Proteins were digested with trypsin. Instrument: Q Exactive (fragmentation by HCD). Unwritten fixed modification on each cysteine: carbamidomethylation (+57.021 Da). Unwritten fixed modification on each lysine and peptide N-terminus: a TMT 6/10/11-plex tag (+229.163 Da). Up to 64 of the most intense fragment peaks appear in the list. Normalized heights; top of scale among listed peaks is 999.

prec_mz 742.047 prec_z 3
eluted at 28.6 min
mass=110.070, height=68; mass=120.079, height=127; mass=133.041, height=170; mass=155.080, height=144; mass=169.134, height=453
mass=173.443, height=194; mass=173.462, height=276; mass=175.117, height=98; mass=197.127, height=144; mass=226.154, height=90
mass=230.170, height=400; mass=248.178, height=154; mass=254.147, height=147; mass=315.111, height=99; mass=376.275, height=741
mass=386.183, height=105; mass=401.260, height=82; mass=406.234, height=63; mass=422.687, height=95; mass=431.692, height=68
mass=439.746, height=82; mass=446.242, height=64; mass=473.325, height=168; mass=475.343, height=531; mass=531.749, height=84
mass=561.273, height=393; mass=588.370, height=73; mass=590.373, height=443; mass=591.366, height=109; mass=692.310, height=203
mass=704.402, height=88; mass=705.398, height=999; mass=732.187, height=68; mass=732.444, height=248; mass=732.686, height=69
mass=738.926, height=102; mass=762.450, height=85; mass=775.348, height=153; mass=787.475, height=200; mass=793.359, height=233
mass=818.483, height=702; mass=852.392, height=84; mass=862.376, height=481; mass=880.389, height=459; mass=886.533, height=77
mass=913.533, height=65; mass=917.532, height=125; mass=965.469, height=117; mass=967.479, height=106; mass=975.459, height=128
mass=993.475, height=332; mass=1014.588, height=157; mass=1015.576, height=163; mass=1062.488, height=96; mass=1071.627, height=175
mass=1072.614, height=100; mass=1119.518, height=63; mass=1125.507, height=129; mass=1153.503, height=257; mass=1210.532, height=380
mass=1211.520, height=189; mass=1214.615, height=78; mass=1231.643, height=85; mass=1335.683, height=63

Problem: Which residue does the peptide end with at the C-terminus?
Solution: That is lysine (K).

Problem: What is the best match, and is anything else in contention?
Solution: TDDMTSLCGPVIDDVK (prob. 0.99)

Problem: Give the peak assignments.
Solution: 133.041 is C(cam) immonium, 155.080 is internal GP, 169.134 is internal PV-CO, 197.127 is internal PV, 230.170 is whole tag, 315.111 is internal CGP, 376.275 is y1, 446.242 is b2, 475.343 is y2, 561.273 is b3, 590.373 is y3, 692.310 is b4, 705.398 is y4, 775.348 is b5-H2O, 793.359 is b5, 818.483 is y5, 852.392 is a6, 862.376 is b6-H2O, 880.389 is b6, 975.459 is b7-H2O, 993.475 is b7, 1014.588 is y7, 1071.627 is y8, 1125.507 is a8, 1153.503 is b8, 1210.532 is b9, 1214.615 is y9-NH3, 1231.643 is y9

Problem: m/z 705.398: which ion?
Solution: m/z 705.398 is due to y4, that is, the last 4 residues (DDVK), charge 1+.